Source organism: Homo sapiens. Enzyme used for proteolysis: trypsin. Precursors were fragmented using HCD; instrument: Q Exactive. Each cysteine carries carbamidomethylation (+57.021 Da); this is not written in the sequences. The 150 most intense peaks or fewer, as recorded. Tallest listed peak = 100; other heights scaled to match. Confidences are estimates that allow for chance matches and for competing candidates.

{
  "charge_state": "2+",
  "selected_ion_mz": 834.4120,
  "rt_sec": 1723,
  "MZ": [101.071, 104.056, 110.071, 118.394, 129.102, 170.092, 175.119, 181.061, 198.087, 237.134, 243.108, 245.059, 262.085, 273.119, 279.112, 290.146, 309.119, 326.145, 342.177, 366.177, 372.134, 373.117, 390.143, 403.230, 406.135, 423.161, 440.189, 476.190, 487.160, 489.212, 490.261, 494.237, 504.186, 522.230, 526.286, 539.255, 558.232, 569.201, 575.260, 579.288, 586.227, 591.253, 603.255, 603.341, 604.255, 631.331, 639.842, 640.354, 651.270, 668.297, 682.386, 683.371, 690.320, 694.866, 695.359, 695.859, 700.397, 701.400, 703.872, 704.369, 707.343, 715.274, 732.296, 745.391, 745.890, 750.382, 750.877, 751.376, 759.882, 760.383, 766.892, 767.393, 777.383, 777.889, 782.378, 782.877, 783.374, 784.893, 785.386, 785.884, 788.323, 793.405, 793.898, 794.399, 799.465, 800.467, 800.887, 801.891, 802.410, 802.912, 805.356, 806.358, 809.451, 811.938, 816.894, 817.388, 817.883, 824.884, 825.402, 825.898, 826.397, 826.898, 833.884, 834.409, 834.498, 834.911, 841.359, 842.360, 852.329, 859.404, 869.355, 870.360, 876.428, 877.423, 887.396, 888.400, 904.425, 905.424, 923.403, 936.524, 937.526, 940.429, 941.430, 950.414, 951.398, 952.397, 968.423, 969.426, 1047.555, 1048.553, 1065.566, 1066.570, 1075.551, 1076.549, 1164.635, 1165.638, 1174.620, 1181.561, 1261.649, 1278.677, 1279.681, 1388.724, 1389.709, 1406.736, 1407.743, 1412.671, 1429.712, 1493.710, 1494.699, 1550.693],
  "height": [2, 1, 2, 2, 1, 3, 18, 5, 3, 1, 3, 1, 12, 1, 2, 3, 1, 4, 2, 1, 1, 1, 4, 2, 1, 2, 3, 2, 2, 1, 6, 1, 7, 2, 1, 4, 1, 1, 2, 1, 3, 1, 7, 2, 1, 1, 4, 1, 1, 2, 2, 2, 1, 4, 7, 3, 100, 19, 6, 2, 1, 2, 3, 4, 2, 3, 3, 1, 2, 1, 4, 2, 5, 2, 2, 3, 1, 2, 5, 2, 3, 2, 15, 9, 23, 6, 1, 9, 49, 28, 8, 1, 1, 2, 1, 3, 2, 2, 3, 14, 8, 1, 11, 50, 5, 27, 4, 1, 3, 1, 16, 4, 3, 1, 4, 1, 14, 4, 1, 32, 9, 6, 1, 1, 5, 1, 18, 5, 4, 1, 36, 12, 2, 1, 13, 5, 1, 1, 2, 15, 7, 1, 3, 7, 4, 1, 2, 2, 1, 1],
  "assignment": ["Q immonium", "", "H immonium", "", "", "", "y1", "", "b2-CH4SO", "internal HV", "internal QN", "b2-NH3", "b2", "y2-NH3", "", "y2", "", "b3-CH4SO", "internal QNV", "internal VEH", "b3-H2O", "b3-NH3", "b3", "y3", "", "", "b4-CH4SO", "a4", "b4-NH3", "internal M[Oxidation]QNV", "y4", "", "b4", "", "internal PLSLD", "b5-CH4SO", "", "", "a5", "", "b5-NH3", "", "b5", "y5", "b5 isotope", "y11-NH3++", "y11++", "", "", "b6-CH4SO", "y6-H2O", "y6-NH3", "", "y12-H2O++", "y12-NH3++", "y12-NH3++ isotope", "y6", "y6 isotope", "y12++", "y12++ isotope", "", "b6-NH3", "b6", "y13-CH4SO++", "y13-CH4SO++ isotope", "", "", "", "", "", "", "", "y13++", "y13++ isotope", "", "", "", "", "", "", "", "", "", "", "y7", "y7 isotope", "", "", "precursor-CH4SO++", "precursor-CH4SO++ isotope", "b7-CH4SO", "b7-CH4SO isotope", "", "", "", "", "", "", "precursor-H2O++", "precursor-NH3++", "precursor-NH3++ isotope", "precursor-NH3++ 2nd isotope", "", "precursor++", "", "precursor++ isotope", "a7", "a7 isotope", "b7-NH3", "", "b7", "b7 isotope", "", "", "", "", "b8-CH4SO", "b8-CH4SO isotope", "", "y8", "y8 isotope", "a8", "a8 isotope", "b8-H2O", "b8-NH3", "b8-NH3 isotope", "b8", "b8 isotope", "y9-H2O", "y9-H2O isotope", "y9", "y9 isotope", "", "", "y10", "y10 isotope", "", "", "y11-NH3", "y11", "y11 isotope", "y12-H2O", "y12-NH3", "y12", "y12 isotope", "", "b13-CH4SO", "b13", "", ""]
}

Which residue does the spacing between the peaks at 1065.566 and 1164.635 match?
For a gap of 99.069, the match is valine (V), with residue mass 99.068.

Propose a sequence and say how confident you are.
  NM[Oxidation]QNVEHVPLSLDR [0.99]